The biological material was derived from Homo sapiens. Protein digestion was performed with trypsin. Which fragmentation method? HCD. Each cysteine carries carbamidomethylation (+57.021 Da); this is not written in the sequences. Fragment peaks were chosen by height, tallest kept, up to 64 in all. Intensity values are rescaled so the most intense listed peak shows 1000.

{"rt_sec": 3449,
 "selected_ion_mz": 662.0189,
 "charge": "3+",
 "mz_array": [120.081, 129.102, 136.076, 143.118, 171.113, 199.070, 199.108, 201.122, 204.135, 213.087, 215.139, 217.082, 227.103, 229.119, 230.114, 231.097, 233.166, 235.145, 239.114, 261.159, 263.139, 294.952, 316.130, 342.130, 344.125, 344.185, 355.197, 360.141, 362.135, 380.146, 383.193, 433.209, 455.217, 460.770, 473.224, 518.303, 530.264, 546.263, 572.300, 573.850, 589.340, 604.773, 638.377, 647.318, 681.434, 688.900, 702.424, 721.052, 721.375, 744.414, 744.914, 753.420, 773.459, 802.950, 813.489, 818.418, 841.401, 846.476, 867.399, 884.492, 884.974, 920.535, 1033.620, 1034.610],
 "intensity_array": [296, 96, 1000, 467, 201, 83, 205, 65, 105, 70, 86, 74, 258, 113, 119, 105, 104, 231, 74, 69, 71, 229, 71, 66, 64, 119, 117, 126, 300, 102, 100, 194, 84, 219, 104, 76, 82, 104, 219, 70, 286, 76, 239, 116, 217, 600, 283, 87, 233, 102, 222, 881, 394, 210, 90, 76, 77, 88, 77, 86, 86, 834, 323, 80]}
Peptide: ESYVETELIFALAKTNR [near certain]
PTMs: none; Molecular formula: C89H142N22O29; Precursor mass error: +1.8 ppm; Explained intensity: 65%; Bonds covered: 12 of 16; Source protein: Clathrin heavy chain 1 (CLTC, Q00610); Location: 1166-1182
Fragment matches: 120.081 imm F, 136.076 imm Y, 199.070 b2-H2O, 201.122 int VE-CO, 213.087 int ET-H2O, 217.082 b2, 229.119 int VE, 231.097 int ET, 233.166 int IF-CO, 235.145 int YV-CO, 261.159 int IF, 263.139 int YV, 342.130 int ETE-H2O, 360.141 int ETE, 362.135 b3-H2O, 380.146 b3, 460.770 y8^2+, 473.224 int ETEL, 518.303 y4, 573.850 y10^2+, 589.340 y5, 638.377 y11^2+, 688.900 y12^2+, 702.424 y6, 744.414 y13-H2O^2+, 744.914 y13-NH3^2+, 753.420 y13^2+, 773.459 y7, 802.950 y14^2+, 884.492 y15^2+, 920.535 y8, 1033.620 y9